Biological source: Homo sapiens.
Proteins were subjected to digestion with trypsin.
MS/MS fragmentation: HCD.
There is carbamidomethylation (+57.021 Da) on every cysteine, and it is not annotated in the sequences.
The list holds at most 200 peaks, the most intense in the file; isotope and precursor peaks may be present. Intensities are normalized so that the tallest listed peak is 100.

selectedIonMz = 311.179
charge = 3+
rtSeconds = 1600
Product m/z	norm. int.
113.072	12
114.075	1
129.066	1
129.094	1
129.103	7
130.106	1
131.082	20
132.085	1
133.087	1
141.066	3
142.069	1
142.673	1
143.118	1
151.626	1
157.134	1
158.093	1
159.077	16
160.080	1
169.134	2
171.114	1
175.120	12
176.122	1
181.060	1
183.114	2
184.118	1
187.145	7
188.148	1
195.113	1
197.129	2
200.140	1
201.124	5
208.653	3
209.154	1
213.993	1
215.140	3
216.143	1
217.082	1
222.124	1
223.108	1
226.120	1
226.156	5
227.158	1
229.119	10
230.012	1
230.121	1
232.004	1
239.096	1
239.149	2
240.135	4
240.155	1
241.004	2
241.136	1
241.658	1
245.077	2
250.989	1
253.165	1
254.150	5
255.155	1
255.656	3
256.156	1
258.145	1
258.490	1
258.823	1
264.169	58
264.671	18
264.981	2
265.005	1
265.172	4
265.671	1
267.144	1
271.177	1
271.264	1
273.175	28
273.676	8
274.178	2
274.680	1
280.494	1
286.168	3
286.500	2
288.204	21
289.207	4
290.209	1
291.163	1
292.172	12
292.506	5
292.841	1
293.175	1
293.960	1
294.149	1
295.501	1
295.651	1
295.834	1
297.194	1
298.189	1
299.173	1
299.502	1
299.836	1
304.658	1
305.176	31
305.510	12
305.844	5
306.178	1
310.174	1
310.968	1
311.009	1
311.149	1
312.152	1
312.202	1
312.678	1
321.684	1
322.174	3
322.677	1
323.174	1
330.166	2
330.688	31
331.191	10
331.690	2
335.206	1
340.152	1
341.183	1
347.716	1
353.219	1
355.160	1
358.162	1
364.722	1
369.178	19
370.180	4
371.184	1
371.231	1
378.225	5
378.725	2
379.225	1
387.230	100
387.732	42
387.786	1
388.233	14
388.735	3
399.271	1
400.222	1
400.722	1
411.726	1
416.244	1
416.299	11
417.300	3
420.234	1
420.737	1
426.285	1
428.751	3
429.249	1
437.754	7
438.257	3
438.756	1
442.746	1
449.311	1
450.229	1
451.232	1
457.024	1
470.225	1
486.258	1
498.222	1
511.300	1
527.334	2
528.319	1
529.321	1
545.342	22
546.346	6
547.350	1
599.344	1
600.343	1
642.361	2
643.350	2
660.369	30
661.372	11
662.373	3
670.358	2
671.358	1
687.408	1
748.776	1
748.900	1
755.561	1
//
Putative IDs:
1. GTLDEKLR [confident, 99%]
PTMs: none | Share of listed intensity explained: 89% | Bonds covered: 7 of 7 | Residues whose order the peaks leave open: none
Peak annotations:
* 175.120 = y1
* 288.204 = y2
* 416.299 = y3
* 208.653 = y3^2
* 545.342 = y4
* 273.175 = y4^2
* 660.369 = y5
* 330.688 = y5^2
* 387.230 = y6^2
* 258.490 = y6^3
* 437.754 = y7^2
* 292.172 = y7^3
* 159.077 = b2
* 158.093 = y1-NH3
* 271.177 = y2-NH3
* 399.271 = y3-NH3
* 200.140 = y3-NH3^2
* 527.334 = y4-H2O
* 528.319 = y4-NH3
* 264.169 = y4-H2O^2
* 642.361 = y5-H2O
* 321.684 = y5-H2O^2
* 322.174 = y5-NH3^2
* 378.225 = y6-H2O^2
* 428.751 = y7-H2O^2
* 141.066 = b2-H2O
* 254.150 = b3-H2O
* 369.178 = b4-H2O
* 498.222 = b5-H2O
* 131.082 = a2
* 305.176 = p-H2O^3
* 187.145 = TL-CO internal
* 197.129 = TL-H2O internal
* 201.124 = LD-CO internal
* 215.140 = TL internal
* 217.082 = DE-CO internal
* 229.119 = LD internal
* 240.135 = EK-H2O internal
* 245.077 = DE internal
* 258.145 = EK internal
* 330.166 = TLD internal
* 340.152 = LDE-H2O internal
* 353.219 = EKL-H2O internal
* 358.162 = LDE internal
* 371.231 = EKL internal
* 486.258 = LDEK internal
* 132.085 = a2 iso1
* 133.087 = a2 iso2
* 142.069 = b2-H2O iso1
* 160.080 = b2 iso1
* 176.122 = y1 iso1
* 188.148 = TL-CO internal iso1
* 209.154 = y3^2 iso1
* 216.143 = TL internal iso1
* 230.121 = LD internal iso1
* 241.136 = EK-H2O internal iso1
* 255.155 = b3-H2O iso1
* 258.823 = y6^3 iso1
* 264.671 = y4-H2O^2 iso1
* 265.172 = y4-H2O^2 iso2
* 265.671 = y4-H2O^2 iso3
* 273.676 = y4^2 iso1
* 274.178 = y4^2 iso2
* 274.680 = y4^2 iso3
* 289.207 = y2 iso1
* 290.209 = y2 iso2
* 292.506 = y7^3 iso1
* 292.841 = y7^3 iso2
* 293.175 = y7^3 iso3
* 305.510 = p-H2O^3 iso1
* 305.844 = p-H2O^3 iso2
* 306.178 = p-H2O^3 iso3
* 322.677 = y5-NH3^2 iso1
* 331.191 = y5^2 iso1
* 331.690 = y5^2 iso2
* 370.180 = b4-H2O iso1
* 371.184 = b4-H2O iso2
* 378.725 = y6-H2O^2 iso1
* 379.225 = y6-H2O^2 iso2
* 387.732 = y6^2 iso1
* 388.233 = y6^2 iso2
* 388.735 = y6^2 iso3
* 417.300 = y3 iso1
* 429.249 = y7-H2O^2 iso1
* 438.257 = y7^2 iso1
* 438.756 = y7^2 iso2
* 529.321 = y4-NH3 iso1
* 546.346 = y4 iso1
* 547.350 = y4 iso2
* 661.372 = y5 iso1
* 662.373 = y5 iso2